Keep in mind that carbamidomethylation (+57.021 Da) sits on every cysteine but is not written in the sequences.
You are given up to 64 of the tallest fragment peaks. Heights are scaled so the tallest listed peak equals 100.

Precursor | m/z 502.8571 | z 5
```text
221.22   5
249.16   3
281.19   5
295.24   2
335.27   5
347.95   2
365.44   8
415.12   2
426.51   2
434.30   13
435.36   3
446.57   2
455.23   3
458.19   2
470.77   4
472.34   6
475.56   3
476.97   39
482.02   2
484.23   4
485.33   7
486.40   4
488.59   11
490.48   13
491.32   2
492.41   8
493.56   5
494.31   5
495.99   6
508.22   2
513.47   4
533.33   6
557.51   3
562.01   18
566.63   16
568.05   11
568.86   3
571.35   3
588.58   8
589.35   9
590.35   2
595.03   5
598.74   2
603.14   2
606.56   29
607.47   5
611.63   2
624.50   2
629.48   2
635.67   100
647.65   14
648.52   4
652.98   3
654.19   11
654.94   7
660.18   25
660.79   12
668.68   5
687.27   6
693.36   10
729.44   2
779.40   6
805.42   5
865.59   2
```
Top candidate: TFTGTVSDYIVHHSHVPVVVCR
Assignment confidence: high, 99%
Also possible: none close
Precursor neutral mass: 2509.249 Da
Explained peaks: y2 = 335.27, y3 = 434.30, y4 = 533.33, y6 = 729.44, y14 3+ = 568.05, y15 3+ = 606.56, y16 3+ = 635.67, b2 = 249.16, b5 = 508.22, b18 3+ = 660.18, b19 3+ = 693.36, b6-H2O = 589.35, a2 = 221.22, b15 3+ or y14-H2O 3+ = 562.01, y3 M+1 = 435.36, b6-H2O M+1 = 590.35

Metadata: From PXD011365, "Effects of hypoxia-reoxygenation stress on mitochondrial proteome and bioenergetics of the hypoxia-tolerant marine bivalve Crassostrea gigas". The sample derives from Magallana gigas. Experimental condition: material: gill mitochondria; extract: phosphoprotein-enriched mitochondrial proteins. The proteins had been digested by trypsin. Fragments were measured at unit resolution, so match them within 0.5 m/z.